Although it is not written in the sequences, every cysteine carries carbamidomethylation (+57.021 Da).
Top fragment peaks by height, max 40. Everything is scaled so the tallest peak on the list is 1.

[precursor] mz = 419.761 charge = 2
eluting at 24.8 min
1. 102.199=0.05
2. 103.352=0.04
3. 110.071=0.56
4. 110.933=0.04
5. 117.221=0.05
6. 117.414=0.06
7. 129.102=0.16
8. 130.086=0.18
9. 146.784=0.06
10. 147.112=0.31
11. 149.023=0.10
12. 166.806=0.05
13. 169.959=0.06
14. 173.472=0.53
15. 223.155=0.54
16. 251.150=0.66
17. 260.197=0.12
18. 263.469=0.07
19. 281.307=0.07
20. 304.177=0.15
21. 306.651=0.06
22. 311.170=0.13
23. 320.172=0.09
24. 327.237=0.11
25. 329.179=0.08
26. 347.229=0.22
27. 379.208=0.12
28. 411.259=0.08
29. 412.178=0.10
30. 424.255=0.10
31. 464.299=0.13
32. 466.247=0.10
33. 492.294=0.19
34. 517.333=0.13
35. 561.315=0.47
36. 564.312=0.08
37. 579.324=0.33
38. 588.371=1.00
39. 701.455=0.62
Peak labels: 147.112: y1, 260.197: y2, 347.229: y3, 517.333: y5, 588.371: y6, 701.455: y7, 251.150: b2, 379.208: b4, 492.294: b5, 579.324: b6, 129.102: y1-H2O, 130.086: y1-NH3, 304.177: b3-H2O, 561.315: b6-H2O, 223.155: a2, 464.299: a5, 329.179: AGIS internal, 110.071: Imm-H
Putative IDs: {"HLAGISLK": "high, 99%"}
Elemental formula: C38H67N11O10 | Share of listed intensity explained: 75% | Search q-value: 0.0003 | Measured neutral mass: 837.507 Da

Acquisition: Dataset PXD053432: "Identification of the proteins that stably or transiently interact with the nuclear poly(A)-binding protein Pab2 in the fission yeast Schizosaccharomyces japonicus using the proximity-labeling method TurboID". The sample derives from Schizosaccharomyces japonicus. The study asks which proteins stably or transiently associate with the nuclear poly(A)-binding protein Pab2 in fission yeast Schizosaccharomyces japonicus, as part of work on Pab2's role in centromeric heterochromatin. Biotinylated proteins from a strain expressing Pab2-TurboID were compared with those from the untagged parental strain. Sample details: material: vegetative cells; genotype: Pab2-TurboID fusion; treatment: bait: Pab2-TurboID proximity labeling; extract: streptavidin enrichment of biotinylated proteins. Cleavage enzyme: trypsin. Fragmentation was carried out by HCD, with Orbitrap Fusion as the instrument.